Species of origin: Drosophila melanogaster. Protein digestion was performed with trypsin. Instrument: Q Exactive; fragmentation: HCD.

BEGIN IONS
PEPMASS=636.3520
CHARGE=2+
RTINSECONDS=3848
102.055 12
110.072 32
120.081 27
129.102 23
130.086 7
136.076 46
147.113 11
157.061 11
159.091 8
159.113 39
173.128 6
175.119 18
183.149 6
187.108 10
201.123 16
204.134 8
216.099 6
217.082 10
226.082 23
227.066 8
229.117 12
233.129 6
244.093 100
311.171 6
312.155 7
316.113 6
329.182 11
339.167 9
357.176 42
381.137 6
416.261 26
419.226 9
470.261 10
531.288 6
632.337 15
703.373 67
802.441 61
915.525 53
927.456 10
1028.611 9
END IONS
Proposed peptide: (ac)-SNILVATDVAAR
Conf.: more likely than not, 80%
Not ruled out: other (less likely, 20%)
Neutral mass: 1270.689 Da
Peaks accounted for:
- y1, 175.119
- y4, 416.261
- y5, 531.288
- y6, 632.337
- y7, 703.373
- y8, 802.441
- y9, 915.525
- y10, 1028.611
- b2, 244.093
- b3, 357.176
- b4, 470.261
- b2-H2O, 226.082
- b2-NH3, 227.066
- b3-H2O, 339.167
- a1, 102.055
- a2, 216.099
- a3, 329.182
- int(TD), 217.082